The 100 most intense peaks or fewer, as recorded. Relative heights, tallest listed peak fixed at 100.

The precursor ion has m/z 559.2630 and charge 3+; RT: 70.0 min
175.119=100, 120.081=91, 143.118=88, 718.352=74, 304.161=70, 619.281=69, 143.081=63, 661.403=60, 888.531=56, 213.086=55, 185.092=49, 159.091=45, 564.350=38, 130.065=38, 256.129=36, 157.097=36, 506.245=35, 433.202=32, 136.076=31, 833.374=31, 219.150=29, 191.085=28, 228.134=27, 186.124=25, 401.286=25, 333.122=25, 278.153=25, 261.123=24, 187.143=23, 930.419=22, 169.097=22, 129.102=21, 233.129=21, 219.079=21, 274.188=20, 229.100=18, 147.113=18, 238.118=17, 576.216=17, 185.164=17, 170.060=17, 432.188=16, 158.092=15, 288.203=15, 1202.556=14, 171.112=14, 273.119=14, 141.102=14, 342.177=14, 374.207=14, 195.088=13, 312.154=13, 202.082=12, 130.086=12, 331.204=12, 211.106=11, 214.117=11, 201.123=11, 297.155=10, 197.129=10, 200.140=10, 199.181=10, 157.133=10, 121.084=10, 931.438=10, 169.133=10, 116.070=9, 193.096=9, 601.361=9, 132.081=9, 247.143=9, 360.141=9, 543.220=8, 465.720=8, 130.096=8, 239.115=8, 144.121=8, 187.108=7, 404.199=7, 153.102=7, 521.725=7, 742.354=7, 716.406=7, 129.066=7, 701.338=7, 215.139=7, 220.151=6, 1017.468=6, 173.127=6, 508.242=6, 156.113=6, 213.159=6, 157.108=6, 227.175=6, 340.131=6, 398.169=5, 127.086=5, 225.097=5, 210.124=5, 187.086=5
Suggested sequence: SMNVQVSPDVWEER, very strong, 99%
Molecular formula: C71H110N20O25S; Protein match: Dihydroxy-acid dehydratase (ilvD, A0A0B6AKN3); Residues: 511-524; Measured neutral mass: 1674.767 Da; Order not fixed by the main ion series: S1-M2, Q5-V6
Annotation:
175.119,y1 +R
304.161,y2 +E
433.202,y3 +E
619.281,y4 +W
718.352,y5 +V
833.374,y6 +D
930.419,y7 +P
465.720,y7++
1017.468,y8 +S
219.079,b2 +SM
333.122,b3 +N
432.188,b4 +V
157.108,y1-H2O
158.092,y1-NH3
543.220,b5-NH3
191.085,a2
312.154,internal PDV
342.177,internal NVQ
159.091,imm(W)

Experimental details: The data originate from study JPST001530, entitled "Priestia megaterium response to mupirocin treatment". The biological material was derived from Priestia megaterium NBRC 15308 = ATCC 14581. The study examines the expression of two isoleucyl-tRNA synthetase genes (ileS1, constitutive; ileS2, stress-induced and conferring mupirocin resistance) in Priestia megaterium. Cells were grown under control conditions and with mupirocin, and their proteomes were analysed. Sample conditions: strain: NBRC 15308 (ATCC 14581). Proteins were digested with trypsin. Acquisition instrument: Q Exactive.